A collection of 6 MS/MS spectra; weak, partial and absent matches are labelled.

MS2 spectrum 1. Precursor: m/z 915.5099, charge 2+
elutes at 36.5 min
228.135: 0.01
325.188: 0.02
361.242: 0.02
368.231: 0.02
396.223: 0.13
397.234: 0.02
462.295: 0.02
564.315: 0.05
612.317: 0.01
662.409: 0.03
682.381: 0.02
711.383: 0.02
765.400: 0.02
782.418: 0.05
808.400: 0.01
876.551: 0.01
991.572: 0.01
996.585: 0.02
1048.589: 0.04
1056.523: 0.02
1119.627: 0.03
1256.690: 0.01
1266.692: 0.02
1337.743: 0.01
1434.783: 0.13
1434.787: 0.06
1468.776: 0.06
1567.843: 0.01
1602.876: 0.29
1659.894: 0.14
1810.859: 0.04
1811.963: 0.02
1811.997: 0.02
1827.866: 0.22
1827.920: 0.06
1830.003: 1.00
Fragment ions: y3 +ITK = 361.242, y4 +T = 462.295, y6 +SL = 662.409, y8 +TI = 876.551, y9 +D = 991.572, y10 +G = 1048.589, y11 +A = 1119.627, y12 +F = 1266.692, y13 +A = 1337.743, y14 +P = 1434.783, y16 +PA = 1602.876, y17 +G = 1659.894, b2 +(cam)-IG = 228.135, b3 +P = 325.188, b4 +A = 396.223, b6 +PA = 564.315, b7 +F = 711.383, b8 +A = 782.418, a4 = 368.231, prec = 1830.003
Proposed peptide: (cam)-IGPAPAFAGDTISLTITK - 90%
Elemental formula: C83H136N20O26
Precursor mass error: +6.4 ppm

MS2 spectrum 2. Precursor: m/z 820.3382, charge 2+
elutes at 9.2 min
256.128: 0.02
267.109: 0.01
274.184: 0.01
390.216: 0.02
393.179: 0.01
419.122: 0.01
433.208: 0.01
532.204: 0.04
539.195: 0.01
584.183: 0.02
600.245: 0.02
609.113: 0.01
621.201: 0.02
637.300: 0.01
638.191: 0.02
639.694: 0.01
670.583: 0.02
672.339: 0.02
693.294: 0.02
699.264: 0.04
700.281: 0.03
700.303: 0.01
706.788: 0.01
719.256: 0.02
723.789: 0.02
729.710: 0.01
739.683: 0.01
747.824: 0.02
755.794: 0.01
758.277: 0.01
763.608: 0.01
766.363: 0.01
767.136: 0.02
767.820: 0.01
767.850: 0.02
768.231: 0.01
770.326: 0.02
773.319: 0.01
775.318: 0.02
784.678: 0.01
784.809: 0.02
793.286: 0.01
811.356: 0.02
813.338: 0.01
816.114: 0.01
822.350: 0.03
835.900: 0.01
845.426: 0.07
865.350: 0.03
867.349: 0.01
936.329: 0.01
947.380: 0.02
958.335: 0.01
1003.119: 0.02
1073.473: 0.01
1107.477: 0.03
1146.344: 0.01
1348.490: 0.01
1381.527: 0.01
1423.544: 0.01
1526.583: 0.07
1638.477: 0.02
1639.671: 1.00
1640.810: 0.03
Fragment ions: y2 +VR = 274.184, y6 = 693.294, y8 +GD = 865.350, y12²⁺ = 699.264, y13 +E = 1526.583, b4 = 532.204, b6 +DK = 775.318, b8 +GD = 947.380, b12-H2O = 1348.490
Proposed peptide: IEC(cam)D(me)DKGDGSC(cam)DVR - 30%

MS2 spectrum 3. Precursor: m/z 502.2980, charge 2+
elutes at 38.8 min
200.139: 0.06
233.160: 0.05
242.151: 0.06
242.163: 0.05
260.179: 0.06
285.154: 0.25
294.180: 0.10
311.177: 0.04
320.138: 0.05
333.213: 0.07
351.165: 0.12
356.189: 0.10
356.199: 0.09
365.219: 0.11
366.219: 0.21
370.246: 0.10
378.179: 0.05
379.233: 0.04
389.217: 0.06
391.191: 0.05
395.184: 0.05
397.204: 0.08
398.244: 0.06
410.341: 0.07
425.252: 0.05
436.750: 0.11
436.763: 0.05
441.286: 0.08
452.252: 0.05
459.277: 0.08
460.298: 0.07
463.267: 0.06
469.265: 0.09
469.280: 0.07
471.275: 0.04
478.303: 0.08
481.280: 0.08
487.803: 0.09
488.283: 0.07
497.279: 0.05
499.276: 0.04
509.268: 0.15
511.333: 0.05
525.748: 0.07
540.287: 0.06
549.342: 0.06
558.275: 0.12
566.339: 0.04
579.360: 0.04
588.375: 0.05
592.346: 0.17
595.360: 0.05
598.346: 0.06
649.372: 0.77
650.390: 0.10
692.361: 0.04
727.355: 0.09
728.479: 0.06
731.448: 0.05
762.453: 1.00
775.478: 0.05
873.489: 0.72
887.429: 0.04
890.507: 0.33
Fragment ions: y2 +FK = 294.180, y3 +A = 365.219, y4 +I = 478.303, y5 +N = 592.346, y6 +G = 649.372, y7 +L = 762.453, y8 +Q = 890.507, b2 +LQ = 242.151, y8-NH3 = 873.489, b5-NH3 = 509.268, LGN internal = 285.154
Proposed peptide: LQLGNIAFK - 99%
Elemental formula: C47H78N12O12
Precursor mass error: -4.7 ppm

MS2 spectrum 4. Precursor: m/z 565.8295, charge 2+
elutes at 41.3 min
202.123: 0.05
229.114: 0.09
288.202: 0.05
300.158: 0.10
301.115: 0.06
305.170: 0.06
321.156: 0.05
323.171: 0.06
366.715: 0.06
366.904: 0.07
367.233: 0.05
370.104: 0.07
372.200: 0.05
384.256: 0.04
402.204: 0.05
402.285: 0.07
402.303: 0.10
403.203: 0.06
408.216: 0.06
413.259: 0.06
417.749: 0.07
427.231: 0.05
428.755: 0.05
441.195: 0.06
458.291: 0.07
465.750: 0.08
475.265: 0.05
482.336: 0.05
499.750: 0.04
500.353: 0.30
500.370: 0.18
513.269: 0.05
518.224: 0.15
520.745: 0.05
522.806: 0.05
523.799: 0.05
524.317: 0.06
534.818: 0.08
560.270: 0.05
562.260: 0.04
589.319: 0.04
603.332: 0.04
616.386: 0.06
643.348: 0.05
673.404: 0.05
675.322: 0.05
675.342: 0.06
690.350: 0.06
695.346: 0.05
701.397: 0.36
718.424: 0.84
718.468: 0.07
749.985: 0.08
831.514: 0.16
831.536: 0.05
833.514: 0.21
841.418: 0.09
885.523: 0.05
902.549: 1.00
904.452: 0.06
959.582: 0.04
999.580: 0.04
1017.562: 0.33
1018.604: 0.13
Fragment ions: y2 +LR = 288.202, y4 +VL = 500.353, y5 +W(diox) = 718.424, y6 +L = 831.514, y7 +A = 902.549, y8 +D = 1017.562, b3 +LDA = 300.158, y3-NH3 = 384.256, y5-NH3 = 701.397, y7-NH3 = 885.523, y8-H2O = 999.580, DALW(diox) internal = 518.224
Proposed peptide: LDALW(diox)VLLR - 90%
Elemental formula: C53H87N13O14
Precursor mass error: -4.5 ppm

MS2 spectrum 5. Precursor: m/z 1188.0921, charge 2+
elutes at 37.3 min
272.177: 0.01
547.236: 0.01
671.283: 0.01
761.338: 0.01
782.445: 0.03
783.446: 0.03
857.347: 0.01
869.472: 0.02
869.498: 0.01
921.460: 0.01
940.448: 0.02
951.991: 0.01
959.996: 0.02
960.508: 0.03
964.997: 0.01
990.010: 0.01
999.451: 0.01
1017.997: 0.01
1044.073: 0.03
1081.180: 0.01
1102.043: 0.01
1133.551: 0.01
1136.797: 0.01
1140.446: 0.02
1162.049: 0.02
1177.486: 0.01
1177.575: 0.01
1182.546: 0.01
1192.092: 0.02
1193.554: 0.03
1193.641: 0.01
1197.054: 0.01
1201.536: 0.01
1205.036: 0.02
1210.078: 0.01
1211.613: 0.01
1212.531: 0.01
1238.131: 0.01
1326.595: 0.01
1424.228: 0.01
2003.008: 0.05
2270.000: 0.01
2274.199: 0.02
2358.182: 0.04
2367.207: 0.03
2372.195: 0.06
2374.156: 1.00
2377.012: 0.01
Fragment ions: y2 +PR = 272.177, y17 = 2003.008, b7 = 857.347, y10-NH3 = 1177.575, prec = 2374.156
Proposed peptide: DQQPQMELPLQGC(cam)SITYIPR isolated at M+1 - 50%

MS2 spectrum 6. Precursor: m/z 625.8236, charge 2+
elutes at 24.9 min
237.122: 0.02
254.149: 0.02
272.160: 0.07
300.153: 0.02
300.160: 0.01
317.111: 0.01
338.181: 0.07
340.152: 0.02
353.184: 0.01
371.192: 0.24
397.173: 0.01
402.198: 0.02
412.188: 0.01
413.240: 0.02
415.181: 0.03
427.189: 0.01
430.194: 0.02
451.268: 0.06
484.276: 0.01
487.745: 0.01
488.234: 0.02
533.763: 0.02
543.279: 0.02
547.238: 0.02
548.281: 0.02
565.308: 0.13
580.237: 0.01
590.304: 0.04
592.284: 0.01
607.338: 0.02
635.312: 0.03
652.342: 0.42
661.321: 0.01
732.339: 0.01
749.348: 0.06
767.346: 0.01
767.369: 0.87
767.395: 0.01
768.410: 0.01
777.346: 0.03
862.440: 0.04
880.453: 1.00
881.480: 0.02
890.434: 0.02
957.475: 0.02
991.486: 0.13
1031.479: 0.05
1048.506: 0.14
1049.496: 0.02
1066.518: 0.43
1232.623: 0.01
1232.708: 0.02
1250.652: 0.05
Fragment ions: y2 +YR = 338.181, y3 +L = 451.268, y4 +N = 565.308, y5 +S = 652.342, y6 +D = 767.369, y7 +L = 880.453, y8 +E(cam) = 1066.518, y8²⁺ = 533.763, y9²⁺ +L = 590.304, b3 +ALE(cam) = 371.192, b4 +L = 484.276, y4-NH3 = 548.281, y5-NH3 = 635.312, y7-H2O = 862.440, y8-H2O = 1048.506, y8-NH3 = 1049.496, b3-H2O = 353.184, LE(cam)-CO internal = 272.160, LE(cam) internal = 300.153, DSN internal = 317.111, E(cam)LD-H2O internal = 397.173, LE(cam)L internal = 413.240, E(cam)LD internal = 415.181, LDSN internal = 430.194
Proposed peptide: ALE(cam)LDSNLYR - 90%
Elemental formula: C54H87N15O19
Precursor mass error: +1.9 ppm

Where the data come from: Sample species: Mus musculus. Recorded for this sample: material: bone marrow myeloma cells; treatment: immunoprecipitation with anti-YBX1 antibody; extract: YBX1 immunoprecipitate, in-gel trypsin digest. The protease here was trypsin. Setup: Q Exactive HF, CID.